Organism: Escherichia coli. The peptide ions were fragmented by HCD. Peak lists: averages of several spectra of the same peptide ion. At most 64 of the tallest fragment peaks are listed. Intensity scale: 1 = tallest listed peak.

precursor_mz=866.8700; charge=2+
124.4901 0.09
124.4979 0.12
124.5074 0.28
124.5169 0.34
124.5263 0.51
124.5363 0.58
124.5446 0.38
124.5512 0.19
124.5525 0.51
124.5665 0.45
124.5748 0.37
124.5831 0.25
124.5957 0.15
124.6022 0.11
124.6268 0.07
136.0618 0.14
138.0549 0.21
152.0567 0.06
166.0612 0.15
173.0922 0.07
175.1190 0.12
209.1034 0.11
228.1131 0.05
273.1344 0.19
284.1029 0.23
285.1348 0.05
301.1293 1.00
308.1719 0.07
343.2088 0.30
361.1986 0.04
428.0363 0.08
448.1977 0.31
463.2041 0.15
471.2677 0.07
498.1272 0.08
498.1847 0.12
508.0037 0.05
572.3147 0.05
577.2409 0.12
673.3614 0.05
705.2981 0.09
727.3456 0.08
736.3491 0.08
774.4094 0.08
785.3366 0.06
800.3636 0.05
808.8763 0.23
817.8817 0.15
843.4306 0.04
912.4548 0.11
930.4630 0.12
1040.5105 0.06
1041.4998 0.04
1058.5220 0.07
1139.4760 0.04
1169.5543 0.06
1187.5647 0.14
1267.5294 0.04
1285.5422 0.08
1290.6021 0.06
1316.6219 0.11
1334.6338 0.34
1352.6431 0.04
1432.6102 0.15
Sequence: YHFEQSS[Phospho]TTTQPAR - 60% or YHFEQS[Phospho]STTTQPAR - 35%
Too few site-determining ions to place the modification firmly.
Organism: Escherichia coli
Peak assignments (first sequence): {"y1": 175.1190, "y3": 343.2088, "y4": 471.2677, "y5": 572.3147, "y6": 673.3614, "y7": 774.4094, "y11": 1285.5422, "y12": 1432.6102, "y13^2": 785.3366, "b2": 301.1293, "b3": 448.1977, "b4": 577.2409, "b5": 705.2981, "y8-H3PO4": 843.4306, "y9-H3PO4": 930.4630, "y10-H3PO4": 1058.5220, "y10-NH3": 1139.4760, "y11-H3PO4": 1187.5647, "y11-H2O": 1267.5294, "y12-H3PO4": 1334.6338, "y13-H3PO4^2": 736.3491, "a2": 273.1344, "p-H3PO4^2": 817.8817}